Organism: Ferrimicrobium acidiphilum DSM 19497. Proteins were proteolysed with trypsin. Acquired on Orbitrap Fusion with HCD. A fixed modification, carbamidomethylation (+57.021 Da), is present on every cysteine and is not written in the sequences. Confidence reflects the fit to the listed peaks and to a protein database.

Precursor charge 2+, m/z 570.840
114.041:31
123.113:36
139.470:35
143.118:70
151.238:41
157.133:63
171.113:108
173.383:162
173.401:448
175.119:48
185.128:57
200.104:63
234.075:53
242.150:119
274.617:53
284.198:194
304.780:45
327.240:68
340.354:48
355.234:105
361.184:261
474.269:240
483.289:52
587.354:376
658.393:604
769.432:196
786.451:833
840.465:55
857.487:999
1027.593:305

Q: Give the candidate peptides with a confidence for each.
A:
* LGLAQALLGER (confident)

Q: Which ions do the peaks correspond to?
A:
* 143.118 = a(2)
* 157.133 = internal LA-CO
* 171.113 = b(2)
* 175.119 = y(1)
* 185.128 = internal LA
* 200.104 = internal AQ
* 242.150 = internal GLA
* 284.198 = b(3)
* 327.240 = a(4)
* 355.234 = b(4)
* 361.184 = y(3)
* 474.269 = y(4)
* 483.289 = b(5)
* 587.354 = y(5)
* 658.393 = y(6)
* 769.432 = y(7)-NH3
* 786.451 = y(7)
* 840.465 = y(8)-NH3
* 857.487 = y(8)
* 1027.593 = y(10)

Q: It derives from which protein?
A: Putative ABC transporter ATP-binding protein YxlF (yxlF, A0A0D8FU11), residues 145 to 155.

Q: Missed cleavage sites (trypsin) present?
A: No, none.